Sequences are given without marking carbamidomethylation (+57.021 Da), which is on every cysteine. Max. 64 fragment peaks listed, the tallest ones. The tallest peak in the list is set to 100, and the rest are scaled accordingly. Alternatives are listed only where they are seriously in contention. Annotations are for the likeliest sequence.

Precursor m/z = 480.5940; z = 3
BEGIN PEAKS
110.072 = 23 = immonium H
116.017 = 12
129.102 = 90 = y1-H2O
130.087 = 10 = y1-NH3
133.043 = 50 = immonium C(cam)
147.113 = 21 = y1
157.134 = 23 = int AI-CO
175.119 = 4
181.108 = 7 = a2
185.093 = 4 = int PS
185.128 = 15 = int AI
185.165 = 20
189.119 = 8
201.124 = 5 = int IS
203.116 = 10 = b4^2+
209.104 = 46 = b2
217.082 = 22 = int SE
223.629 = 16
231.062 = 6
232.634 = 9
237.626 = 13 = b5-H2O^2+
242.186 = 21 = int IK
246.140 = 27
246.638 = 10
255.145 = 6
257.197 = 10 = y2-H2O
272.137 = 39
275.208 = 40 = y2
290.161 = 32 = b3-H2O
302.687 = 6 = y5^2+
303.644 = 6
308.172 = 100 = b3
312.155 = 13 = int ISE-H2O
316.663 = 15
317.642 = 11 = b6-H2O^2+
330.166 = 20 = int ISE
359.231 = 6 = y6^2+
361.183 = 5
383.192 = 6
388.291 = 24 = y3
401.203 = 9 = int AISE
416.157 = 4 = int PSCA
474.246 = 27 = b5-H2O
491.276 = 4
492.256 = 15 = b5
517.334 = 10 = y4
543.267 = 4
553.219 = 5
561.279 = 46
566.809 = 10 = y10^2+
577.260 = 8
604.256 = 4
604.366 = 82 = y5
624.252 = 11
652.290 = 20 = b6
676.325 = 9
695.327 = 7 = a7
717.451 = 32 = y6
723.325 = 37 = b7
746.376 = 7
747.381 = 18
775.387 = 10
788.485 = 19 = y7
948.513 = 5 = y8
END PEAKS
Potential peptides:
  HAVPSCAISEIKK: 99%
PTMs: only the fixed ones
Theoretical neutral mass: 1438.7602 Da
Mass error: -0.0 ppm
Share of listed intensity explained: 74%
Observed mass: 1438.760 Da
Order not fixed by the main ion series: H1-A2

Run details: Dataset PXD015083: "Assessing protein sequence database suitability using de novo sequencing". Hydrogel squeezed from ampullae of Lorenzini, diluted in PPS surfactant/Tris, reduced (TCEP), alkylated (iodoacetamide), trypsin digested overnight, acidified, MCX solid phase extraction; label-free data-dependent LC-MS/MS on Orbitrap. Experimental condition: organism: Leucoraja erinacea (little skate); material: ampullae of Lorenzini hydrogel; extract: tryptic digest, MCX solid phase extraction. Enzyme: trypsin. Ions fragmented via HCD.